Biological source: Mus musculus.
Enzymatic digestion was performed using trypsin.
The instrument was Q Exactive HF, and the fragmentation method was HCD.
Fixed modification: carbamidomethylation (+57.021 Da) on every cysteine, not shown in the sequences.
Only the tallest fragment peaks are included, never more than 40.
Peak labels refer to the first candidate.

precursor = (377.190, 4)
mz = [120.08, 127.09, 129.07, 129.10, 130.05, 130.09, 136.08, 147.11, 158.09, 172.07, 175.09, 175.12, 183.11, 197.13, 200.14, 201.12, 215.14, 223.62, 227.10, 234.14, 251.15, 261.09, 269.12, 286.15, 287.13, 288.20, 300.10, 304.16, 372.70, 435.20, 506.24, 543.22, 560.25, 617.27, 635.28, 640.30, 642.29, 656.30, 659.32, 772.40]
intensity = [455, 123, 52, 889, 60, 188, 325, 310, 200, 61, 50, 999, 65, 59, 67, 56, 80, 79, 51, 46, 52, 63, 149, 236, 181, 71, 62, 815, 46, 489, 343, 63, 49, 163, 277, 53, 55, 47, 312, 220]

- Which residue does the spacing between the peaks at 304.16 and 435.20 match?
  The peaks are 131.04 apart, matching methionine (M) with residue mass 131.04.

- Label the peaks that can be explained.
  175.12 y1 +R; 304.16 y2 +E; 435.20 y3 +M; 506.24 y4 +A; 635.28 y5 +E; 659.32 b6; 772.40 b7 +I; 158.09 y1-NH3; 286.15 y2-H2O; 287.13 y2-NH3; 617.27 y5-H2O; 642.29 b6-NH3; 261.09 int ME

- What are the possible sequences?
  - VKEGMNIVEAMER - 0.98

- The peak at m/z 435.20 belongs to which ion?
  The identity of the m/z 435.20 peak is y3: the last 3 residues (MER), charge 1+.